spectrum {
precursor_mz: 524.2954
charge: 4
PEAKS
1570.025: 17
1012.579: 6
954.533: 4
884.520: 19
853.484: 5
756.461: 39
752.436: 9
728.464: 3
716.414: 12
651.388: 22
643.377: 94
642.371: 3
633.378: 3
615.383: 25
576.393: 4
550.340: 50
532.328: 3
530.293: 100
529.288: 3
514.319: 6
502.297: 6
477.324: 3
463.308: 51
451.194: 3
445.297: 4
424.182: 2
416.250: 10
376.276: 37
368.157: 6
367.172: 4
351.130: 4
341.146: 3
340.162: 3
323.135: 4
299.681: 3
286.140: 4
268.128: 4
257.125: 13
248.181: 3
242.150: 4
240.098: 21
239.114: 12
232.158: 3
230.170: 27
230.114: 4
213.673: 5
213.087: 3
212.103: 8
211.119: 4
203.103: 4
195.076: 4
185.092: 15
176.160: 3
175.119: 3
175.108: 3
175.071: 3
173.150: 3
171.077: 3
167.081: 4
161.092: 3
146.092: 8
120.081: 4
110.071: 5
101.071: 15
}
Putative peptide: (tmt)-WNLLQQQTTTTSSK(tmt) (confidence 0.99)
Mods: a TMT 6/10/11-plex tag on the N-terminus and a TMT 6/10/11-plex tag on K14 | Calculated monoisotopic mass: 2093.1523 Da | Bond coverage: 13 of 13 | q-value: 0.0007 | Protein's organism: Homo sapiens | Residues the ladder does not order: none
Fragment matches: imm(Q) = 101.071; internal-SS = 175.071; internal-TT-CO = 175.108; internal-TT-H2O = 185.092; internal-TT = 203.103; internal-QT-H2O = 212.103; internal-QT = 230.114; tag ion = 230.170; y(2)++ = 232.158; internal-LQ = 242.150; internal-QQ = 257.125; y(1) = 376.276; b(1) = 416.250; y(2)-H2O = 445.297; y(2) = 463.308; a(2) = 502.297; b(2) = 530.293; y(3)-H2O = 532.328; y(3) = 550.340; a(3) = 615.383; y(4)-H2O = 633.378; b(3) = 643.377; y(4) = 651.388; a(4) = 728.464; y(5) = 752.436; b(4) = 756.461; y(6) = 853.484; b(5) = 884.520; y(7) = 954.533; b(6) = 1012.579

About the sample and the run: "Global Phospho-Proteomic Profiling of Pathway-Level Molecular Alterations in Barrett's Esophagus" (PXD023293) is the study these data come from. Organism: Homo sapiens. Conditions of this sample: material: esophageal biopsy; multiplexed: Barrett's esophagus, paired adjacent normal and non-Barrett's control biopsies. enzyme=trypsin. Which instrument? Q Exactive HF-X. Peaks come from MaxQuant's processed lists, in which most multiply charged fragments are given as 1+.